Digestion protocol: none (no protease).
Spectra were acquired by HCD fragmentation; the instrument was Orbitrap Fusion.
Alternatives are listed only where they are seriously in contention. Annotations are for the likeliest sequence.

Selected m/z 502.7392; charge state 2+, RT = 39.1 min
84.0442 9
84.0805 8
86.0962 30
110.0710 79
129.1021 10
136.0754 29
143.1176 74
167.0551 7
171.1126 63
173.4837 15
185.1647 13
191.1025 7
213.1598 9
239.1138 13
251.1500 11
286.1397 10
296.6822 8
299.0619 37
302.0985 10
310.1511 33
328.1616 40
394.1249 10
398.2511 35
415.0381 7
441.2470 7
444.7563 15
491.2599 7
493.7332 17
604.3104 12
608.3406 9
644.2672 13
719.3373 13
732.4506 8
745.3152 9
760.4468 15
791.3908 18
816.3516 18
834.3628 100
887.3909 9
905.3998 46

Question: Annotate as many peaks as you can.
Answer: 191.10: y2; 328.16: y3; 441.25: y4; 604.31: y5; 719.34: y6; 834.36: y7; 905.40: y8; 171.11: b2; 286.14: b3; 310.15: y3-H2O; 816.35: y7-H2O; 887.39: y8-H2O; 143.12: a2; 493.73: precursor-H2O²⁺; 239.11: internal HT; 251.15: internal IH; 302.10: internal ADD; 394.12: internal DDY; 86.10: immonium L/I; 110.07: immonium H; 136.08: immonium Y

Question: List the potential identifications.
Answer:
  VADDYIHTA 99%

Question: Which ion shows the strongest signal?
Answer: m/z 834.3628 = y7; the last 7 residues (DDYIHTA), charge 1+.

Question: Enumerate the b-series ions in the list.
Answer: b2 and b3.

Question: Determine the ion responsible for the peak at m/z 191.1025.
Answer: You are looking at y2 at m/z 191.1025, which corresponds to the last 2 residues (TA), charge 1+.